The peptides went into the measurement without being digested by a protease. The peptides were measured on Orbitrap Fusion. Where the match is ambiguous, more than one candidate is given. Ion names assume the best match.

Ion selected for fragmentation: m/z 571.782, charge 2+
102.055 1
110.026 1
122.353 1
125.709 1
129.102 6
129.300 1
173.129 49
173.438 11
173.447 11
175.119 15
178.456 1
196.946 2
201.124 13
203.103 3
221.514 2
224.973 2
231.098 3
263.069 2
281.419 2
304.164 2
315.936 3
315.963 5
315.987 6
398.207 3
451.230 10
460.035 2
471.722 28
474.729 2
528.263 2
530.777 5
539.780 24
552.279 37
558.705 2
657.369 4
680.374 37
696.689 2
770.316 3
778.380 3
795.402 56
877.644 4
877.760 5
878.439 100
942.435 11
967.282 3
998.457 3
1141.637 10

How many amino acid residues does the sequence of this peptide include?
Peptide length = 9 residues.

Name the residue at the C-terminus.
R, arginine.

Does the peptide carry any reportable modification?
Yes. Modification(s): oxidation on M3.

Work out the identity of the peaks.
{"Imm-E": 102.055, "a2": 173.129, "y1": 175.119, "b2": 201.124, "int. M[Oxidation]D": 263.069, "y2": 304.164, "y6^2+": 398.207, "y3": 451.230, "y7^2+": 471.722, "y8^2+": 528.263, "p-64^2+": 539.780, "y4": 552.279, "y5": 680.374, "y6-17": 778.380, "y6": 795.402, "y7-64": 878.439, "y7": 942.435}

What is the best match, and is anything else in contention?
#1 SLM[Oxidation]DKTFER - very strong, 99%